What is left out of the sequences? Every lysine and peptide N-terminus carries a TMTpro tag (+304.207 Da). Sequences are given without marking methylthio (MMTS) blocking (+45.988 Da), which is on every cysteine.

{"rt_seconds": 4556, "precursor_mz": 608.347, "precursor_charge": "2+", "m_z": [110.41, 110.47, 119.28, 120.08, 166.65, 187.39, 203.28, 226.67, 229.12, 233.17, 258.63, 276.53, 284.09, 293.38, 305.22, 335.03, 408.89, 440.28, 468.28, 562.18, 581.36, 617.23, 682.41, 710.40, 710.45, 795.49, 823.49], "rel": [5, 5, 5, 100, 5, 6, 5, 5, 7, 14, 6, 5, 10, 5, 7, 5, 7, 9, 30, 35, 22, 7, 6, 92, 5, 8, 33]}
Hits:
1. YIELFLN: 75%
Explained peaks:
120.08	imm F
229.12	y2-17
305.22	intact tag
440.28	a1
468.28	b1
581.36	b2
682.41	a3
710.40	b3
795.49	a4
823.49	b4

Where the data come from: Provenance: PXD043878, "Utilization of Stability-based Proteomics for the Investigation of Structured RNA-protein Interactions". The sample under study is from Homo sapiens. Sample conditions: strain: LNCaP; material: nuclear lysate. The proteins had been digested by trypsin. The mass spectrometer used was Orbitrap Exploris 480, with HCD as the fragmentation method.